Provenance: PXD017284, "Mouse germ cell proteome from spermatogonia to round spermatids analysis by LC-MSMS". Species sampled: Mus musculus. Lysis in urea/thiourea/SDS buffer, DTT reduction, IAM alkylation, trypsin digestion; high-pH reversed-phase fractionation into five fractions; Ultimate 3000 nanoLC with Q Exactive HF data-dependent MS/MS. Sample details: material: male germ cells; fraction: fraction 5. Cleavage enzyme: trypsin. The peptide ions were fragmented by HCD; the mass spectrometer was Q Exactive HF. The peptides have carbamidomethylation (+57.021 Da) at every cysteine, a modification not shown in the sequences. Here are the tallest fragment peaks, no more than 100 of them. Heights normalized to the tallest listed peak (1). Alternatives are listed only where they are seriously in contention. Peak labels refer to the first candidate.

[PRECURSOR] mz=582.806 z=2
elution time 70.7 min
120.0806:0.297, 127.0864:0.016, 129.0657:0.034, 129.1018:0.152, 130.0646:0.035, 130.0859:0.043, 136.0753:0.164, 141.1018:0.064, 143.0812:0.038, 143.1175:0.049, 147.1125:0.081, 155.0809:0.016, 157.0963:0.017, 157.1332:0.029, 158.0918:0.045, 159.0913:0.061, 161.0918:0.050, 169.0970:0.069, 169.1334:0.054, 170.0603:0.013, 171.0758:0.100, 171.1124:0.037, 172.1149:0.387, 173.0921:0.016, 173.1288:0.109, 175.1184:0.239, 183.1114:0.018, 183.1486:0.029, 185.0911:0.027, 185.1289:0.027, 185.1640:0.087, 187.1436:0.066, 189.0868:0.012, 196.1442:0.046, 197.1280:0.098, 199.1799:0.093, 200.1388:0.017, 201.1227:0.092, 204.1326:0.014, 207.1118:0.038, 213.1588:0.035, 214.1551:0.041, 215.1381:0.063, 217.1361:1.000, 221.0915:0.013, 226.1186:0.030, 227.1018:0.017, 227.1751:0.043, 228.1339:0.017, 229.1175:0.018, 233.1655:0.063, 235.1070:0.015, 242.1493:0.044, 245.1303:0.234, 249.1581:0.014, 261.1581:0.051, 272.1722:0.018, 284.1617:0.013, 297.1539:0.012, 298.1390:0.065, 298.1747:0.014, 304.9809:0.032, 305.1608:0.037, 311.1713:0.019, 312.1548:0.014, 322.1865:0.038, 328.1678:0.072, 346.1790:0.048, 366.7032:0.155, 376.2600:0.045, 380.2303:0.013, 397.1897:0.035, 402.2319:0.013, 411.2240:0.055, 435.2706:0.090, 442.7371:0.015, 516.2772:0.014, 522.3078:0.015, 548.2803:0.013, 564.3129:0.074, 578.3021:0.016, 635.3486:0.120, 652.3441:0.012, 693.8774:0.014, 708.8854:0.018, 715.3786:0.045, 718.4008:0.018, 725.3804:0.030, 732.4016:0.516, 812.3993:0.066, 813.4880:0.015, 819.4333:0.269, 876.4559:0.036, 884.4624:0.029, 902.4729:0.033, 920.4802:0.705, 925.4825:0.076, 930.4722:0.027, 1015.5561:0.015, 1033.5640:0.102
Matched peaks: 175.1184: y1 | 322.1865: y2 | 435.2706: y3 | 564.3129: y4 | 635.3486: y5 | 732.4016: y6 | 366.7032: y6^2 | 819.4333: y7 | 920.4802: y8 | 1033.5640: y9 | 245.1303: b2 | 346.1790: b3 | 158.0918: y1-NH3 | 305.1608: y2-NH3 | 715.3786: y6-NH3 | 902.4729: y8-H2O | 1015.5561: y9-H2O | 328.1678: b3-H2O | 217.1361: a2 | 141.1018: internal-PA-CO | 157.0963: internal-SP-CO | 161.0918: internal-TS-CO | 169.0970: internal-PA | 171.0758: internal-TS-H2O | 185.0911: internal-SP | 187.1436: internal-LT-CO | 189.0868: internal-TS | 197.1280: internal-LT-H2O | 215.1381: internal-LT | 233.1655: internal-LF-CO | 261.1581: internal-LF | 298.1390: internal-PAE | 411.2240: internal-PAEL | 120.0806: immonium F
Leading candidate: MLTSPAELFR
Match probability: 0.99
PTMs: none; Monoisotopic mass: 1163.6009 Da; Share of listed intensity explained: 64%; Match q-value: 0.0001; Protein: Meiotic recombination protein REC8 homolog (Rec8, Q8C5S7); Position in protein: 382-391; Order taken from the database: none